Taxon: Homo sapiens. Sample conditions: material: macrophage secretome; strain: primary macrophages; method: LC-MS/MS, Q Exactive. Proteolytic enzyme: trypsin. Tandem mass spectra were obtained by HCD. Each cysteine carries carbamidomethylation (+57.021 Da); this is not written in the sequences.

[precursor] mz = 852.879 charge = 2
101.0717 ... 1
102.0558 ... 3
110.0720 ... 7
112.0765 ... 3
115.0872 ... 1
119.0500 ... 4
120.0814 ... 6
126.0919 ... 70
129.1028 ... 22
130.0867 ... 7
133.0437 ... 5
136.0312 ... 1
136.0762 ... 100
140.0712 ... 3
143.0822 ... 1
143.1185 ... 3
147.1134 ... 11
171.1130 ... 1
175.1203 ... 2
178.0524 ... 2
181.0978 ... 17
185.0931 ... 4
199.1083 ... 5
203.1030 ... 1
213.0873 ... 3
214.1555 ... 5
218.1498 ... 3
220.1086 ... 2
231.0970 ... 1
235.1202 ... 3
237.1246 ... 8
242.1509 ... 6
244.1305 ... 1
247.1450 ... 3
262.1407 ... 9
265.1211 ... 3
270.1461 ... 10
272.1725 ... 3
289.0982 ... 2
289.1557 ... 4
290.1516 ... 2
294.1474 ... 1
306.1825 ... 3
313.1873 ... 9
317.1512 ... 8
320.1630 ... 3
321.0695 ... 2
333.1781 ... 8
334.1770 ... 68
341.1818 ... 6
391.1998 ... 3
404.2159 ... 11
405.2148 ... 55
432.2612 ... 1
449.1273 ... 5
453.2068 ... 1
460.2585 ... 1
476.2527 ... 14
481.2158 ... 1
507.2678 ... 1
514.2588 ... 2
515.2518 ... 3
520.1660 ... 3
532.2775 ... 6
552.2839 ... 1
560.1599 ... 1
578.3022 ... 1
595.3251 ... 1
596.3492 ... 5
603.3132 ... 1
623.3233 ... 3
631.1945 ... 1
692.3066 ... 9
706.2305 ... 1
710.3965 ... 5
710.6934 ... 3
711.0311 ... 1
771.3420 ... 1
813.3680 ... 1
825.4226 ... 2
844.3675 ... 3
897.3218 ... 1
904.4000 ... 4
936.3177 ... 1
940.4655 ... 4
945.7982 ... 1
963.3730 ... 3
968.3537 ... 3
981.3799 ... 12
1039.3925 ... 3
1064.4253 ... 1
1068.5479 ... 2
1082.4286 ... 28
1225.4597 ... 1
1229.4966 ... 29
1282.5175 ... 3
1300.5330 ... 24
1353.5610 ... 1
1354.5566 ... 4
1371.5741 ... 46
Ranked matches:
1. (ac)-YKAAFTECCQAADK | 75%
2. YK(ac)AAFTECCQAADK | 20%
The site of the modification is ambiguous.
From protein: Albumin (ALB, P02768) | Location: 185-198 | Protein's organism: Homo sapiens
Annotation, taking the likeliest candidate:
ion	m/z
immonium Q	101.0717
immonium E	102.0558
internal AA-28	115.0872
immonium F	120.0814
y1-18	129.1028
y1-17	130.0867
immonium C(cam)	133.0437
immonium Y	136.0762
internal AA	143.0822
y1	147.1134
internal TE-28	203.1030
internal TE-18	213.0873
internal TE	231.0970
y2-18	244.1305
y2	262.1407
internal CQ	289.0982
internal AAF	290.1516
a2	306.1825
b2-17	317.1512
internal AFT	320.1630
internal CC	321.0695
y3	333.1781
b2	334.1770
internal AAFT	391.1998
y4	404.2159
b3	405.2148
internal CCQ	449.1273
b4	476.2527
y5-18	514.2588
y5-17	515.2518
internal CCQA	520.1660
y5	532.2775
a5	595.3251
b5	623.3233
y6	692.3066
parent-17(2+)	844.3675
y8-18	963.3730
y8	981.3799
y9-18	1064.4253
y9	1082.4286
y10	1229.4966
y11-18	1282.5175
y11	1300.5330
y12-18	1353.5610
b11-18	1354.5566
y12	1371.5741